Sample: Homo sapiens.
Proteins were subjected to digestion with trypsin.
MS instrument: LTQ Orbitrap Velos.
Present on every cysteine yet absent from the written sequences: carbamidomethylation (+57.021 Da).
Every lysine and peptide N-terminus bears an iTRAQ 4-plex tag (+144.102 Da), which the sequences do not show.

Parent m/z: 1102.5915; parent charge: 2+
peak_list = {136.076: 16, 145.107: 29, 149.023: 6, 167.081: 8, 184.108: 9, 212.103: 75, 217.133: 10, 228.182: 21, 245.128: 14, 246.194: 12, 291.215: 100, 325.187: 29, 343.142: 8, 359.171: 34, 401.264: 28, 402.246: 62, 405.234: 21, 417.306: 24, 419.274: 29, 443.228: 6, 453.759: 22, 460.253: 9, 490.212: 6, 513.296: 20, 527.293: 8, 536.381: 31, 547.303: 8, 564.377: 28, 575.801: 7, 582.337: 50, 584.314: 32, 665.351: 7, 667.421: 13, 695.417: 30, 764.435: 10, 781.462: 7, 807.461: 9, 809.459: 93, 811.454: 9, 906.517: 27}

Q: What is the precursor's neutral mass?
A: 2203.168 Da = 2 × (m/z − 1.00728).

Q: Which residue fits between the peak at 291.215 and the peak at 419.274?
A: For a gap of 128.059, the match is glutamine (Q), with residue mass 128.059.

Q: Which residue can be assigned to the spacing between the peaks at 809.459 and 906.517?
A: The step is 97.058; proline (P) has residue mass 97.053 and matches it.

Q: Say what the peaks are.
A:
| m/z | ion |
|---|---|
| 291.215 | y1 +K |
| 419.274 | y2 +Q |
| 582.337 | y3 +Y |
| 417.306 | b1 +K |
| 564.377 | b2 +F |
| 695.417 | b3 +M |
| 809.459 | b4 +N |
| 906.517 | b5 +P |
| 584.314 | b7^2 +FN |
| 401.264 | y2-18 |
| 402.246 | y2-17 |
| 575.801 | b7-17^2 |
| 536.381 | a2 |
| 667.421 | a3 |
| 781.462 | a4 |
| 184.108 | internal NP-28 |
| 212.103 | internal NP |
| 217.133 | internal PF-28 |
| 245.128 | internal PF |
| 325.187 | internal PNL |
| 343.142 | internal MNP |
| 359.171 | internal NPF |
| 490.212 | internal FMNP |
| 136.076 | Imm-Y |
| 145.107 | tag ion |

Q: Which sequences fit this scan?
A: KFMNPFNMPNLYQK
Confidence in the match: 99%
Runners-up: none close

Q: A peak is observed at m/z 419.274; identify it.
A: Assignment for m/z 419.274: y2, i.e. the last 2 residues (QK), charge 1+.

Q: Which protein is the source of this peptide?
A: Stress-induced-phosphoprotein 1 (STIP1, P31948), residues 123 to 136.

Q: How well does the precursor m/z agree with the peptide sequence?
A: m/z calculated: 1102.5897. Resulting error: +1.7 ppm.